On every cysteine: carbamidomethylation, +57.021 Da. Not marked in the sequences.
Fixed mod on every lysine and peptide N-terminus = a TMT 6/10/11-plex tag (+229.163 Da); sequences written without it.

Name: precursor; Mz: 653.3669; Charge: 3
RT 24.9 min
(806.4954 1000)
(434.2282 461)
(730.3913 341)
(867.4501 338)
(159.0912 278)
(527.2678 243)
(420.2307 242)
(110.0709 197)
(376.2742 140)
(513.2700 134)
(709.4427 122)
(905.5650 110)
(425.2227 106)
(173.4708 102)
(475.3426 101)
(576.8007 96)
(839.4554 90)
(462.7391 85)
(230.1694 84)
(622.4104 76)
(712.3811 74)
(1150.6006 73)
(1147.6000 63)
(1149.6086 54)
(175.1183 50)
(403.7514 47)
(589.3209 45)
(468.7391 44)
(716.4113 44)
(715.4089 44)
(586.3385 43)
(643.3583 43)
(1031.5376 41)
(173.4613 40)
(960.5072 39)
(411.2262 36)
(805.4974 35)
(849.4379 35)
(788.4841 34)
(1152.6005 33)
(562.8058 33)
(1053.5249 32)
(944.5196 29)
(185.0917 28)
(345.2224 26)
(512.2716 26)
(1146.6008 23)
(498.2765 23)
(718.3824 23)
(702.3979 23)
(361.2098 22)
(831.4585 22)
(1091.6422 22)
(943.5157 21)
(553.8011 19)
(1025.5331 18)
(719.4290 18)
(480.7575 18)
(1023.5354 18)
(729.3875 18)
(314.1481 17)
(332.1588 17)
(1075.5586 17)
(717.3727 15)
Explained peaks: 376.2742 y1+ +K; 475.3426 y2+ +V; 622.4104 y3+ +F; 709.4427 y4+ +S; 806.4954 y5+ +P; 403.7514 y5++; 905.5650 y6+ +V; 1091.6422 y7+ +W; 586.3385 b3+ +NIE; 643.3583 b4+ +G; 730.3913 b5+ +S; 867.4501 b6+ +H; 434.2282 b6++; 1053.5249 b7+ +W; 527.2678 b7++; 1152.6005 b8+ +V; 576.8007 b8++; 788.4841 y5-H2O+; 712.3811 b5-H2O+; 849.4379 b6-H2O+; 425.2227 b6-H2O++; 702.3979 a5+; 839.4554 a6+; 1025.5331 a7+; 185.0917 int(PS); 314.1481 int(PSF-H2O); 332.1588 int(PSF); 110.0709 imm H; 159.0912 imm W; 230.1694 intact tag
Assignment: NIEGSHWVPSFVK [near certain, 99%]
Mods: only the fixed ones; Chemical formula: C86[13C]8H142N20[15N]2O23; Calculated monoisotopic mass: 1957.0827 Da; Error: -2.0 ppm; Intensity explained: 73%; Backbone bonds with an ion: 10 of 12; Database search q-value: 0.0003; Protein's organism: Chaetomium thermophilum; Observed mass: 1957.079 Da; Order not shown by the fragments: N1-E3

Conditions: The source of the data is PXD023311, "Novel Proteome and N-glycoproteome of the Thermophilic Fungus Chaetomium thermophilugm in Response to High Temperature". The sample was taken from Thermochaetoides thermophila. Sample details: strain: CGMCC 3.17990; material: mycelium; medium: CCM medium; time: 3 days growth; temperature: 30, 50 and 55 °C mixed in one TMT set; fraction: 17. The digest was prepared with trypsin. Instrument used: Q Exactive Plus. Fragmentation used: HCD.